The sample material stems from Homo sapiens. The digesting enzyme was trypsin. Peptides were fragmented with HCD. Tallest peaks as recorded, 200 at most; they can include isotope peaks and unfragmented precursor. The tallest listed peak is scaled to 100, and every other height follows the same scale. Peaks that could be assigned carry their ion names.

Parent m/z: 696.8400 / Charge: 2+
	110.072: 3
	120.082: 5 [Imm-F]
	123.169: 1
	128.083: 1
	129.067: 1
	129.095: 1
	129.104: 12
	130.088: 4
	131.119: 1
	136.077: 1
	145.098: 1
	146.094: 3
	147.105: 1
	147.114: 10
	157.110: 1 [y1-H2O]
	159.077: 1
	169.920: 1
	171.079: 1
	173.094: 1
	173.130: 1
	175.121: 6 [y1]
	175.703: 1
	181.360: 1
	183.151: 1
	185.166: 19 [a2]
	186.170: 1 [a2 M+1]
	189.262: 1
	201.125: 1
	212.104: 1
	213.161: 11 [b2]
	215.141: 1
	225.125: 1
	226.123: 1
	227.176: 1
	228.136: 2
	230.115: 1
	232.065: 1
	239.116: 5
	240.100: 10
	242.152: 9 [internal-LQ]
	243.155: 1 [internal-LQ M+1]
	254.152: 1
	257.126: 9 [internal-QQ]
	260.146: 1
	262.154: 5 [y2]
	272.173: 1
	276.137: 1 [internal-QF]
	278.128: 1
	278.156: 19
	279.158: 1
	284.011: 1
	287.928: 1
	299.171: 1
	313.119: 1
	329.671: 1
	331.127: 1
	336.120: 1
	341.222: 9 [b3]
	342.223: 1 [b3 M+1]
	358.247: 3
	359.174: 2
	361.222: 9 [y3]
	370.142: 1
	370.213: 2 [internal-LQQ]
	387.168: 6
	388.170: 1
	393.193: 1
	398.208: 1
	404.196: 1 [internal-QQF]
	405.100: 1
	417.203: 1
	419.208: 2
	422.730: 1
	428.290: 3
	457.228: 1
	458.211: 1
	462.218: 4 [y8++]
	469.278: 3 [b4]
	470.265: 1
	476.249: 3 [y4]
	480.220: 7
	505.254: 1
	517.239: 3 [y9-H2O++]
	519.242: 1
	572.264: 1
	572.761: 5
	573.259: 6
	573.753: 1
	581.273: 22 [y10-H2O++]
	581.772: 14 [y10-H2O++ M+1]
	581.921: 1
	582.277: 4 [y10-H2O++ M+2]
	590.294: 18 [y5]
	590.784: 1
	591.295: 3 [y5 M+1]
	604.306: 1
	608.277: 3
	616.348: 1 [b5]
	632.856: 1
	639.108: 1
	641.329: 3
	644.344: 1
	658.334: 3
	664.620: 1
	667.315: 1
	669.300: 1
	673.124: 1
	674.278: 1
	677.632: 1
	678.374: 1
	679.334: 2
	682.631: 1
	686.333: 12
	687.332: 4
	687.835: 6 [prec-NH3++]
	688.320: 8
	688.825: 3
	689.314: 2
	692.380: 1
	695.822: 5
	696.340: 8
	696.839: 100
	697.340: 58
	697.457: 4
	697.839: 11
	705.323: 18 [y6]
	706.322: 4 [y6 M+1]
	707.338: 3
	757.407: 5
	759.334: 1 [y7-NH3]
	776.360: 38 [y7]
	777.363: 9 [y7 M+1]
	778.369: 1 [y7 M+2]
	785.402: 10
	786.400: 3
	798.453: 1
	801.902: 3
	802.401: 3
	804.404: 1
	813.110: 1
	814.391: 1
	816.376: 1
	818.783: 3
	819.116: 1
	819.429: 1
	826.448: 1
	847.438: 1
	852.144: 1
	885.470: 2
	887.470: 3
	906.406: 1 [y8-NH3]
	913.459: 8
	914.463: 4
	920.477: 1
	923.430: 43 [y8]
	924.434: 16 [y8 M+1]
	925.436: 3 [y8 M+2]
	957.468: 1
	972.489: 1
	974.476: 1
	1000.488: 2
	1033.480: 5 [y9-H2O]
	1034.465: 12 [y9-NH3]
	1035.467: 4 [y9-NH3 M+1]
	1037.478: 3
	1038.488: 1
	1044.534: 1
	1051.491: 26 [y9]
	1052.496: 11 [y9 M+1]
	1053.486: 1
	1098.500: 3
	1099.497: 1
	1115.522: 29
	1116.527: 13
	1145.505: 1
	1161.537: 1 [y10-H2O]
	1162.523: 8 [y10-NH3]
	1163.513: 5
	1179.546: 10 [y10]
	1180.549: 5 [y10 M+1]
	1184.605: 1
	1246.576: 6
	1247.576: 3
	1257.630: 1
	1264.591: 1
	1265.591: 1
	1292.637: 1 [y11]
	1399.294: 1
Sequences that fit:
1. VLQQFADNDVSR at M+1 - 90%
PTMs: none
Molecular formula: C59H94N18O21
Organism: Homo sapiens
Neutral mass: 1391.665 Da (M+1 peak)